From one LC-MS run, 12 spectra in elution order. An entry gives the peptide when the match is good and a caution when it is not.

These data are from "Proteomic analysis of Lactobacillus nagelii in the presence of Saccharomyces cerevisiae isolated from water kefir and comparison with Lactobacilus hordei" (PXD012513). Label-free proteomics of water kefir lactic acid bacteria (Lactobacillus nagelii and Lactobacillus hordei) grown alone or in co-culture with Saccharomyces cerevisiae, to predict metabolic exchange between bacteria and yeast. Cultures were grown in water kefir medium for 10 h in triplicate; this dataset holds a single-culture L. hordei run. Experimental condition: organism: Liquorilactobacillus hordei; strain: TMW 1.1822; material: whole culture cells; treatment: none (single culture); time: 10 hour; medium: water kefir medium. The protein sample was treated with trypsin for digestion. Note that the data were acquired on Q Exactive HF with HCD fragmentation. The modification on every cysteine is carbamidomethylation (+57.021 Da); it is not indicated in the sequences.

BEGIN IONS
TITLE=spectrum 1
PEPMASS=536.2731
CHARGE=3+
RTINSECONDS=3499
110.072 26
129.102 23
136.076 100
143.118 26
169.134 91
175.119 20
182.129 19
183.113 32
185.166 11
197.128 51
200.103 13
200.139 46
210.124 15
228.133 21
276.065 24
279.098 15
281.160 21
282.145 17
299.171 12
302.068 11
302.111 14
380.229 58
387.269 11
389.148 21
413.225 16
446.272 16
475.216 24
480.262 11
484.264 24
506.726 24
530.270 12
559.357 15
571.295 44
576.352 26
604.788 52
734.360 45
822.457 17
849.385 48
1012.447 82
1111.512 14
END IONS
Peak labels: 136.076 is immonium Y, 169.134 is int(VP-CO), 1012.447 is y8, 380.229 is b4-H2O, 604.788 is y10++, 197.128 is int(VP), 849.385 is y7, 200.139 is a2, 734.360 is y6, 571.295 is y5, 110.072 is immonium H, 576.352 is b6-H2O, 506.726 is y8++, 484.264 is y4, 475.216 is int(PVYD), 281.160 is b3-H2O, 228.133 is b2, 175.119 is y1, 282.145 is b3-NH3, 413.225 is y3, 210.124 is b2-H2O, 279.098 is int(YD), 1111.512 is y9, 299.171 is b3
Possible identities:
1) QVAVPVYDYSAHTR picked at isotope +1	secure, 99%
Explained intensity: 76%
Protein match: Uridine kinase (udk, A0A3Q8CK51)

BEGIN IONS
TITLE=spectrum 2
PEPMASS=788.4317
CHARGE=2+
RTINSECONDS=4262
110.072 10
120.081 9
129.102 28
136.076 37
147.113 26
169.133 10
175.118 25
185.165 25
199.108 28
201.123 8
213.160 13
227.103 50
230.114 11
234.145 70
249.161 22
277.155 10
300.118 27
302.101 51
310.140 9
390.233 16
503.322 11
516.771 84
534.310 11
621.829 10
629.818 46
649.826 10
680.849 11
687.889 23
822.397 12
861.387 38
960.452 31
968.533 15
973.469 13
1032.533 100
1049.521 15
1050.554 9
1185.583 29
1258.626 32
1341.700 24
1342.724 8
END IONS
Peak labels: 234.145 is y2, 136.076 is immonium Y, 129.102 is y1-H2O, 147.113 is y1, 1341.700 is b12, 687.889 is y12++, 390.233 is y4, 973.469 is b8, 503.322 is y5, 621.829 is b11++
Possible identities:
1) AEIRNPYEVLGVSK picked at isotope +1	secure, 99%
Explained intensity: 25%
Protein match: Chaperone protein DnaJ (dnaJ, A0A3S6QPG2)

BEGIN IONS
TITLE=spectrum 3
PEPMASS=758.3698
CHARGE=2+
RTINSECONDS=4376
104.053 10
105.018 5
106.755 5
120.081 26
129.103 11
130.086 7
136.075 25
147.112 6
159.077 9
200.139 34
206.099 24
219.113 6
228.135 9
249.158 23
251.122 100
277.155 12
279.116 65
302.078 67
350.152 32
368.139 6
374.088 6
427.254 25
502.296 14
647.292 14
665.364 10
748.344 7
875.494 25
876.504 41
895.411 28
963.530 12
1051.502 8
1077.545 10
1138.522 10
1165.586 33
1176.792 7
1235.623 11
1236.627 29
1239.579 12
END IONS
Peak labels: 251.122 is a2, 279.116 is b2, 876.504 is y8 13C, 200.139 is int(QV-CO), 350.152 is b3, 1236.627 is y12 13C, 120.081 is immonium F, 875.494 is y8, 136.075 is immonium Y, 249.158 is int(LY-CO), 502.296 is y5, 277.155 is int(LY), 1235.623 is y12, 129.103 is y1-H2O, 1077.545 is y10, 104.053 is immonium M, 665.364 is y6, 228.135 is int(QV), 159.077 is int(AS), 130.086 is y1-NH3, 147.112 is y1, 219.113 is int(FA)
Possible identities:
1) MFASDSPLYGAQVK picked at isotope +2	secure, 99%
Explained intensity: 66%
Protein match: 2-keto-4-pentenoate hydratase (BSQ49_06885, A0A3S6QPL7)

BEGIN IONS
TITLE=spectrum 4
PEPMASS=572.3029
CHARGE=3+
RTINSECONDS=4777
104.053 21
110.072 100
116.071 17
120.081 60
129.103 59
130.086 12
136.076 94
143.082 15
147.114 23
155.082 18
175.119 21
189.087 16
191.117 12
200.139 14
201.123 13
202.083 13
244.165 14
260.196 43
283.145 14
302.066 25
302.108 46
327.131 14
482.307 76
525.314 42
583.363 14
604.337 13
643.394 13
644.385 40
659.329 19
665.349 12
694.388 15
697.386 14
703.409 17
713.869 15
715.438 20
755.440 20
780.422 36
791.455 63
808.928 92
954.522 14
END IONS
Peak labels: 482.307 is y4, 104.053 is immonium M, 175.119 is y1, 755.440 is y7, 697.386 is b7
Possible identities:
1) GKSPDVLMMTATPIPR picked at isotope +1	favoured, 75%
2) other	outside chance, 25%

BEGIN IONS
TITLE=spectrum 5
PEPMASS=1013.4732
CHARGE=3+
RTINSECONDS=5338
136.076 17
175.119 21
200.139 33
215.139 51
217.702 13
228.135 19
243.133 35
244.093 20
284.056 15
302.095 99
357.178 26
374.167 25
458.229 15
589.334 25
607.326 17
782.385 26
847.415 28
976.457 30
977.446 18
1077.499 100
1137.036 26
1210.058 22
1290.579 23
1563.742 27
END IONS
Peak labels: 1077.499 is y9, 215.139 is a2, 243.133 is b2, 976.457 is y8, 847.415 is y7, 1563.742 is y13, 782.385 is y13++, 357.178 is b3, 589.334 is y5, 1210.058 is y21++, 175.119 is y1, 244.093 is int(EN), 458.229 is b4
Possible identities:
1) LENTCFGTVNHEAPFELTEEESEVVR picked at isotope +2	uncertain, 55%
2) LENTCFGTVN[+0.9840]HEAPFELTEEESEVVR picked at isotope +1	outside chance, 30%
Deamidation and a 13C precursor both add about 1 Da.
Protein match: Fructose-1,6-bisphosphatase class 3 (fbp, A0A3Q8CA83)

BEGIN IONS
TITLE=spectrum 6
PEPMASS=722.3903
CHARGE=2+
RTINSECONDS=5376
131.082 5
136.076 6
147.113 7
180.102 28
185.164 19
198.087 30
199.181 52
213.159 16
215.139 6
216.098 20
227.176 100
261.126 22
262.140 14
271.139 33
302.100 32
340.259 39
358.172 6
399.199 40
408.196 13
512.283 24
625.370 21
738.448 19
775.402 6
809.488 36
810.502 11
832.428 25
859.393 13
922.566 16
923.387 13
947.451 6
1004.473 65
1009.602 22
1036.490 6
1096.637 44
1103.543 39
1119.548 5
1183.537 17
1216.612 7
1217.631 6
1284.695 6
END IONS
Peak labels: 1096.637 is y10, 399.199 is y3, 340.259 is int(LLL), 809.488 is y7, 198.087 is b3-H2O, 512.283 is y4, 1009.602 is y9, 625.370 is y5, 216.098 is b3, 738.448 is y6, 922.566 is y8, 262.140 is y2, 147.113 is y1, 1284.695 is y12, 131.082 is a2
Possible identities:
1) GTGMSSLALLLHDK picked at isotope +1	secure, 99%
Explained intensity: 38%

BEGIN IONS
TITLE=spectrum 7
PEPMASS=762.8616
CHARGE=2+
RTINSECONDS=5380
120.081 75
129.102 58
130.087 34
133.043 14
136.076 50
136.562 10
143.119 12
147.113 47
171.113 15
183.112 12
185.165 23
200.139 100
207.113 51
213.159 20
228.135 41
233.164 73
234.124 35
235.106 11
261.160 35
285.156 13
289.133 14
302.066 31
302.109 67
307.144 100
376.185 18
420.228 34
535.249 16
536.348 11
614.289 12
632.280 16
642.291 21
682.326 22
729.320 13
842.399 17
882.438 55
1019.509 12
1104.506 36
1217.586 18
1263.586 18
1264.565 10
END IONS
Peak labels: 307.144 is y2, 120.081 is immonium F, 233.164 is a2, 129.102 is y1-H2O, 882.438 is y7, 147.113 is y1, 1104.506 is b9, 261.160 is b2, 420.228 is y3, 130.087 is y1-NH3, 682.326 is y5, 642.291 is b5, 1217.586 is b10, 376.185 is b3, 1263.586 is y10, 842.399 is b7, 632.280 is y10++, 535.249 is y4, 289.133 is y2-H2O, 133.043 is immonium C(cam), 729.320 is b6, 1019.509 is y8
Possible identities:
1) FLDEHSLFDICK picked at isotope +1	secure, 99%
Explained intensity: 59%
Protein match: Streptomycin biosynthesis protein StrF domain-containing protein (BSQ49_03985, A0A3S6QN82)

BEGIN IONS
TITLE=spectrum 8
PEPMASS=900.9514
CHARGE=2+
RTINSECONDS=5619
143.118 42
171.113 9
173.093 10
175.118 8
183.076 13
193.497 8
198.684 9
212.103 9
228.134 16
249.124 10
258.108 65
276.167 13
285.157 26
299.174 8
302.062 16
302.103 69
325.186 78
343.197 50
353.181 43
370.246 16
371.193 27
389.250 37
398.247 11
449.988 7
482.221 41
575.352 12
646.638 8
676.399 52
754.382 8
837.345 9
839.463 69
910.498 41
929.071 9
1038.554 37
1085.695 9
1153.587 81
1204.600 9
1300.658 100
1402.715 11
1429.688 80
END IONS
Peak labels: 1300.658 is y11, 1153.587 is y10, 1429.688 is y12, 839.463 is y7, 258.108 is b3, 676.399 is y6, 343.197 is a4, 353.181 is b4-H2O, 143.118 is int(GI-CO), 910.498 is y8, 482.221 is b5-H2O, 389.250 is y3, 1038.554 is y9, 371.193 is b4, 276.167 is y2, 183.076 is b2-H2O, 575.352 is y5, 173.093 is a2, 171.113 is int(GI), 175.118 is y1
Possible identities:
1) EAGIEFDQAYTSVLTR picked at isotope +1	favoured, 80%
2) other	outside chance, 20%

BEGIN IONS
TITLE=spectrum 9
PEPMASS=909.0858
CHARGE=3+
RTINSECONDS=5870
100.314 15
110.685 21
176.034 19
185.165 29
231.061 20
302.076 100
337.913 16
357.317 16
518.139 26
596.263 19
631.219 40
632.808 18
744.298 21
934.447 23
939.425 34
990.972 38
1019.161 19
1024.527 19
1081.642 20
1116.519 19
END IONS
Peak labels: 631.219 is b6, 990.972 is y16++, 939.425 is y7, 518.139 is b5, 934.447 is y15++, 744.298 is b7, 231.061 is b2, 596.263 is y4
Possible identities:
1) DDDGDLILESLKQEDVNTQFCNR picked at isotope +1	probable, 90%
Explained intensity: 41%
Protein match: Carbohydrate kinase PfkB domain-containing protein (BSQ49_12375, A0A3Q8CAV6)

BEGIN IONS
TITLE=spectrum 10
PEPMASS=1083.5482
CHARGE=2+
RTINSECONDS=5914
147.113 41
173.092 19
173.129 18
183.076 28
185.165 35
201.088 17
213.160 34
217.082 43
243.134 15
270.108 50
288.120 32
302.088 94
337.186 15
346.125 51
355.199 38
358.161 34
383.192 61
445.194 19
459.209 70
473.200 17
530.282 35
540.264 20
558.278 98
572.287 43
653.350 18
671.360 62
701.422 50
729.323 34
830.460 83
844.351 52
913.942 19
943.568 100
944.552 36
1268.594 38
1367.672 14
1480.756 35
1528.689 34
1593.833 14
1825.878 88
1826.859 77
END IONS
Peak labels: 147.113 is y1, 1268.594 is y12, 1480.756 is y14, 473.200 is b5, 1367.672 is y13, 1593.833 is y15
Possible identities:
1) VNDGSVILVDTSDDGFVLTAK picked at isotope +1	favoured, 80%
2) other	outside chance, 20%

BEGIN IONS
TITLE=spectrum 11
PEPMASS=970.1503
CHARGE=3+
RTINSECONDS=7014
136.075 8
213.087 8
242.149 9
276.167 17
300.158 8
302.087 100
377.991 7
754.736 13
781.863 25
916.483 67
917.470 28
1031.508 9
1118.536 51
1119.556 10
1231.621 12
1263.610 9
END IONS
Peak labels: 916.483 is y8, 1118.536 is y10, 781.863 is b13++, 276.167 is y2, 1231.621 is y11, 242.149 is b2, 1031.508 is y9, 1263.610 is b10, 300.158 is int(ELG), 136.075 is immonium Y, 213.087 is int(DP)
Possible identities:
1) LQSLEDRYEELGELLSDPDIISDTR picked at isotope +2	probable, 90%
Explained intensity: 58%
Protein match: Peptide chain release factor 1 (prfA, A0A3S6QPN0)

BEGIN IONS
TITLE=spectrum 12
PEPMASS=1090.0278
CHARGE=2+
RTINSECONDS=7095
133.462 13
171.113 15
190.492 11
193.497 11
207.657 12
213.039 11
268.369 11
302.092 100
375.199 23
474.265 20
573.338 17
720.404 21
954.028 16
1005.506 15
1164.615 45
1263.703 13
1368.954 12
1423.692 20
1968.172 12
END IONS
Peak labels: 1164.615 is y10, 375.199 is y3, 720.404 is y6, 1423.692 is y12, 474.265 is y4, 573.338 is y5, 171.113 is b2
Possible identities:
1) AVVN[+0.9840]GENACVAELMFVVAER	favoured, 75%
2) AVVNGEN[+0.9840]ACVAELMFVVAER	outside chance, 10%
Protein match: 3-hydroxyacyl-[acyl-carrier-protein] dehydratase FabZ (fabZ, A0A3S6QN14)